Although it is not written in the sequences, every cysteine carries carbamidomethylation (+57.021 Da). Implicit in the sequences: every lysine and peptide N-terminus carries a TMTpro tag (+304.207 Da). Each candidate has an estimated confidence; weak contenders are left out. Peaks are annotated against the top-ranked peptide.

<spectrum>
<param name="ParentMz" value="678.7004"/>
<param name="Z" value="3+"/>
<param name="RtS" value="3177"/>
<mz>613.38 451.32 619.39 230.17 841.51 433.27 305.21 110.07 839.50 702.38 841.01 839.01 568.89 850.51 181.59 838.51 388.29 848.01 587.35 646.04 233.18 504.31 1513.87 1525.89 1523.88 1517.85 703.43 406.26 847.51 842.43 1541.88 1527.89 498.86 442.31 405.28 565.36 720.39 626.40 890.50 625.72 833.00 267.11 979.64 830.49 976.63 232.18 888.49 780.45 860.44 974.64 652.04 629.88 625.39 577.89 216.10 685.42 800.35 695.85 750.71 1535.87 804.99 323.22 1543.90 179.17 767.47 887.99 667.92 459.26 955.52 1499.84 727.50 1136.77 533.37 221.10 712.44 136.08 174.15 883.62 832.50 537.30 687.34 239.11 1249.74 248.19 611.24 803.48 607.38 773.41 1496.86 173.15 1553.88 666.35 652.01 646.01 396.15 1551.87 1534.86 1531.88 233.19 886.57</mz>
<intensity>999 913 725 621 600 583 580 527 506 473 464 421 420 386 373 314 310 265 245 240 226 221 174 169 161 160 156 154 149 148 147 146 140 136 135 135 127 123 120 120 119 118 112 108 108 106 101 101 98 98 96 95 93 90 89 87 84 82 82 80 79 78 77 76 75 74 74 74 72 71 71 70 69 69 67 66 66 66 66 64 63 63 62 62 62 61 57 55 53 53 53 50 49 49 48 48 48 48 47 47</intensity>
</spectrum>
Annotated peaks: 305.21 = whole tag; 405.28 = a1; 433.27 = b1; 442.31 = y2 2+; 451.32 = y1; 498.86 = y3 2+; 504.31 = b2; 533.37 = y4-H3PO4 2+; 568.89 = y5-H3PO4 2+; 587.35 = b3-H3PO4; 626.40 = y6-H3PO4 2+; 646.04 = precursor-H3PO4 3+; 702.38 = b4-H3PO4; 773.41 = b5-H3PO4; 800.35 = b4; 883.62 = y2; 1136.77 = y5-H3PO4
Peptide call: QAT[+79.9663]DAS[+79.9663]IKK
Assignment confidence: confident
Modified residues: phosphorylation on T3 and phosphorylation on S6
Molecular formula: C64[13C]21H149N15[15N]6O30P2
Monoisotopic mass: 2033.0781 Da
Error: +0.6 ppm
Cleavages seen: 6 of 8
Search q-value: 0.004
From protein: Uncharacterized protein (PF3D7_1115800, Q8IIK7)
Protein positions: 224-232
Species: Plasmodium falciparum
Order not shown by the fragments: T3-D4, A5-S6

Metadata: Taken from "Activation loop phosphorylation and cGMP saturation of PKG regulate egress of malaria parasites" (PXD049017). Derived from Plasmodium falciparum 3D7. Sample conditions: strain: 3D7; material: schizonts; treatment: compound 2 for 2 h then washout for 15 min; extract: phosphopeptides (SMOAC TiO2 and Fe-NTA), high pH reversed-phase fraction; tmt mix: PKG-GFP control, pkg T695A and pkg T695E lines (rapamycin treated), 3 biological x 2 technical replicates; fraction: 4. Protease used: trypsin. Instrument: Orbitrap Eclipse; fragmentation: HCD.